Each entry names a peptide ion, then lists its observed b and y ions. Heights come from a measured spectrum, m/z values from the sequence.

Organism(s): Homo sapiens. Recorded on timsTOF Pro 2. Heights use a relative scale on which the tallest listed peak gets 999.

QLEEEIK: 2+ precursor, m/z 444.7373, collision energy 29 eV
260.197 415 y2
371.193 592 b3
389.239 377 y3
518.282 999 y4
647.325 907 y5
760.409 730 y6

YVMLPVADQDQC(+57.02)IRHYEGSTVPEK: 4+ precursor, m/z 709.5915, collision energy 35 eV
263.139 601 b2
276.155 311 y2
373.208 999 y3
394.180 72 b3
472.277 420 y4
507.264 362 b4
573.324 340 y5
573.775 449 y10++
651.826 565 y11++
660.356 203 y6
717.378 594 y7
788.383 652 y13++
846.420 304 y8
852.412 521 y14++
889.449 478 b8
909.926 376 y15++
973.955 724 y16++
1009.484 166 y9
1031.468 362 y17++
1066.987 391 y18++
1116.521 456 y19++
1132.534 297 b10
1165.047 405 y20++
1221.590 246 y21++

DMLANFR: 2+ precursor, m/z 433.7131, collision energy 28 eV
247.075 94 b2
322.187 298 y2
360.159 259 b3
431.196 268 b4
436.230 599 y3
507.267 999 y4
620.352 663 y5
751.392 166 y6

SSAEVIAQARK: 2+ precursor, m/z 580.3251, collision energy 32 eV
246.108 270 b3
303.214 295 y2
374.251 60 y3
375.151 210 b4
474.219 55 b5
502.310 410 y4
573.347 849 y5
587.304 285 b6
658.341 160 b7
686.431 999 y6
785.499 709 y7
914.542 195 y8
985.579 300 y9
1013.537 250 b10

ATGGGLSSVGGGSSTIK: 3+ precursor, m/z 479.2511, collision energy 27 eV
260.197 27 y2
296.669 87 y6++
344.156 73 b5
361.245 134 y3
448.277 125 y4
457.241 65 b6
535.309 155 y5
544.273 48 b7
592.330 73 y6
631.305 95 b8
632.331 100 y15++
649.352 165 y7
706.373 999 y8
730.373 101 b9
805.441 125 y9
892.473 72 y10
979.505 87 y11

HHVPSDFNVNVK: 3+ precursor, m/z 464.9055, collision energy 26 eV
275.125 344 b2
337.156 757 b6++
360.224 999 y3
374.194 140 b3
459.293 401 y4
510.261 312 y9++
558.278 433 b5
573.336 802 y5
673.305 477 b6
720.404 554 y6
820.374 331 b7
835.431 280 y7
922.463 363 y8
934.417 140 b8

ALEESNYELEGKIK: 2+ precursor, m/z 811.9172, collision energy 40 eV
314.171 301 b3
388.292 415 y3
443.214 289 b4
445.313 488 y4
530.246 265 b5
574.356 427 y5
644.289 319 b6
687.440 457 y6
807.352 235 b7
816.483 451 y7
936.395 373 b8
979.546 999 y8
1093.589 415 y9
1180.621 60 y10
1309.663 144 y11
1438.706 427 y12
1476.722 397 b13

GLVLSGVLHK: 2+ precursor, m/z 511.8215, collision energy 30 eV
284.172 528 y2
383.265 268 b4
397.256 372 y3
470.297 268 b5
553.346 290 y5
640.378 891 y6
753.462 999 y7
852.530 320 y8

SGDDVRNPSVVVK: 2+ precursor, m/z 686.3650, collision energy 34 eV
246.181 578 y2
260.088 388 b3
345.250 644 y3
375.115 413 b4
444.318 570 y4
474.183 83 b5
628.403 380 y6
630.284 892 b6
742.446 413 y7
744.327 528 b7
841.380 289 b8
928.412 694 b9
1027.480 859 b10
1126.549 999 b11
1225.617 553 b12

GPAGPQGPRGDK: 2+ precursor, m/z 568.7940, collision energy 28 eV
319.161 540 y3
508.251 734 b6
572.315 999 y5
629.337 979 y6
757.395 398 y7
854.448 469 y8
911.469 612 y9
982.506 642 y10
990.475 255 b11

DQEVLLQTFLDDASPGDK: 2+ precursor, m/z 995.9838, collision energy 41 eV
244.093 190 b2
262.140 405 y2
373.135 424 b3
416.214 771 y4
472.204 999 b4
503.246 645 y5
574.283 367 y6
585.288 468 b5
689.310 76 y7
698.372 771 b6
804.337 588 y8
826.430 285 b7
917.421 544 y9
927.478 215 b8
1064.490 247 y10
1074.547 392 b9
1165.537 240 y11
1187.631 164 b10
1293.596 259 y12
1406.680 430 y13
1519.764 145 y14

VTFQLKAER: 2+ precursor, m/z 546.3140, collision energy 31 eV
304.162 512 y2
375.199 413 y3
476.250 458 b4
503.294 883 y4
589.334 355 b5
616.378 999 y5
717.429 206 b6
744.436 644 y6
788.466 140 b7
891.505 438 y7
992.552 165 y8